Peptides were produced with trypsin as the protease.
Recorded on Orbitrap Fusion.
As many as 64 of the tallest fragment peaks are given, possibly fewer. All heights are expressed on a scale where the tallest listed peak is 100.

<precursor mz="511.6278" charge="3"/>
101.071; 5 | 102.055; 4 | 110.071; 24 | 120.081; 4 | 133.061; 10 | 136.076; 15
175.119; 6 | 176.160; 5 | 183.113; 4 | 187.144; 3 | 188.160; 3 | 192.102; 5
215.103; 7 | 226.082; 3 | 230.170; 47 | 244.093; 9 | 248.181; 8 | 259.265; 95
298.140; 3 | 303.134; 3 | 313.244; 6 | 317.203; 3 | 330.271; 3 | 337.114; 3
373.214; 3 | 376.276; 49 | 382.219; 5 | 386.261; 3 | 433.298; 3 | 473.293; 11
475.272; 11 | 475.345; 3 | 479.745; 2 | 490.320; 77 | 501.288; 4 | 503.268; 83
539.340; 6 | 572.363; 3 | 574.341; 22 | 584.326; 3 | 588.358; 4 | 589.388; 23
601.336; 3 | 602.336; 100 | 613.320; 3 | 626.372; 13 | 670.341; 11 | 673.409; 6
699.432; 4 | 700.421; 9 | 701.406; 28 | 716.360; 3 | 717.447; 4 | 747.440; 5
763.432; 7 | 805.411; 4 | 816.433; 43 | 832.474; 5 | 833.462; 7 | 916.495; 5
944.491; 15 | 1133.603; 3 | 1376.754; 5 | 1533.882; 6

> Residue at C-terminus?
Lysine, K.

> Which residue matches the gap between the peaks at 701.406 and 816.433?
The separation is 115.027, consistent with aspartate (D) at residue mass 115.027.

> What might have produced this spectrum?
(+229.16)-SGEVVDQVNK(+229.16)
Estimated probability: 0.99

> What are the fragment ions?
101.071 immonium Q | 102.055 immonium E | 215.103 int(VD) | 230.170 cleaved tag | 244.093 int(DQ) | 317.203 b1 | 376.276 y1 | 473.293 y2-NH3 | 475.272 a3 | 490.320 y2 | 503.268 b3 | 572.363 y3-NH3 | 574.341 a4 | 584.326 b4-H2O | 589.388 y3 | 602.336 b4 | 673.409 a5 | 699.432 y4-H2O | 700.421 y4-NH3 | 701.406 b5 | 717.447 y4 | 816.433 b6 | 832.474 y5 | 916.495 a7 | 944.491 b7

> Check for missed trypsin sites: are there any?
Zero.

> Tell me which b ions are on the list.
b1, b3, b4, b5, b6 and b7.

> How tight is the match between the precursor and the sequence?
The computed m/z is 511.6277; the error is therefore +0.3 ppm.

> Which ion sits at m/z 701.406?
The identity of the m/z 701.406 peak is b5: the first 5 residues (SGEVV), charge 1+.